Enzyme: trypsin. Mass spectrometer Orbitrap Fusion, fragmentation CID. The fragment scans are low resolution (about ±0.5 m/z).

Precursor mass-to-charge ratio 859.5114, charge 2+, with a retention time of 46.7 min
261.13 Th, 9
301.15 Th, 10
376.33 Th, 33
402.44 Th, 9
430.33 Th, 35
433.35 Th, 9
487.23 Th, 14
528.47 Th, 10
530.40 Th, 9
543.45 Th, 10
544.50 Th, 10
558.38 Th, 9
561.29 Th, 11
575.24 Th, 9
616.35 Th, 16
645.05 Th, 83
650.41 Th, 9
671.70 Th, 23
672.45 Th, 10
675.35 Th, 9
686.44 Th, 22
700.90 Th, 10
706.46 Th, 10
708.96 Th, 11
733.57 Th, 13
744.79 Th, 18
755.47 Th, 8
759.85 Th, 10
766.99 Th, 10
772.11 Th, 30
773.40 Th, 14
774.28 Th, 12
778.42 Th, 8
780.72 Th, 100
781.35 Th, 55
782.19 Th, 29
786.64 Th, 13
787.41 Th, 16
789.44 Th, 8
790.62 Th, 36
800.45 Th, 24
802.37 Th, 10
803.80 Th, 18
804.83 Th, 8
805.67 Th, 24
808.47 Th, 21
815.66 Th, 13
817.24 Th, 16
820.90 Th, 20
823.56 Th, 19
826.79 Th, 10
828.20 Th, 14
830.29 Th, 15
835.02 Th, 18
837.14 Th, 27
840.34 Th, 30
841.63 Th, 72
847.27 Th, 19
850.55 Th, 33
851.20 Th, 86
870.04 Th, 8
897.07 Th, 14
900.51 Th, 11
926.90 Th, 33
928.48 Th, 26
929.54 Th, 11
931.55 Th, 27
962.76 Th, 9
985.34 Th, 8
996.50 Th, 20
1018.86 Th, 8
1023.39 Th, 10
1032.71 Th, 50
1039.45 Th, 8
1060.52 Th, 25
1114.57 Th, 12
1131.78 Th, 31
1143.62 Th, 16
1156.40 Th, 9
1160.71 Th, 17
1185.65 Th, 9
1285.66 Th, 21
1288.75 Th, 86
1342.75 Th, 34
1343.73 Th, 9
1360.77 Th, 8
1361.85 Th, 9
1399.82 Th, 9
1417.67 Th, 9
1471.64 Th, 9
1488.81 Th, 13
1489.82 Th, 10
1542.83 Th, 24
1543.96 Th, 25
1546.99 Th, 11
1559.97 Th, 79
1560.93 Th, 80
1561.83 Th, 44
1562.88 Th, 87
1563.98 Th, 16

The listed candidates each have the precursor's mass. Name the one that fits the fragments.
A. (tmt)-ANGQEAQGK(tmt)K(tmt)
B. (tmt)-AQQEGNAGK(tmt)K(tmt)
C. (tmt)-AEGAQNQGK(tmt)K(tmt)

Option C, (tmt)-AEGAQNQGK(tmt)K(tmt).

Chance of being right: 99%
Annotated peaks:
376.33: y1+
733.57: y2+
790.62: y3+
1032.71: y5+
1160.71: y6+
1288.75: y8+
645.05: y8++
301.15: b1+
430.33: b2+
487.23: b3+
558.38: b4+
686.44: b5+
800.45: b6+
928.48: b7+
1342.75: b9+
1399.82: y9-H2O+
530.40: a4+
850.55: p-H2O++
929.54: b7+ isotope
1343.73: b9+ isotope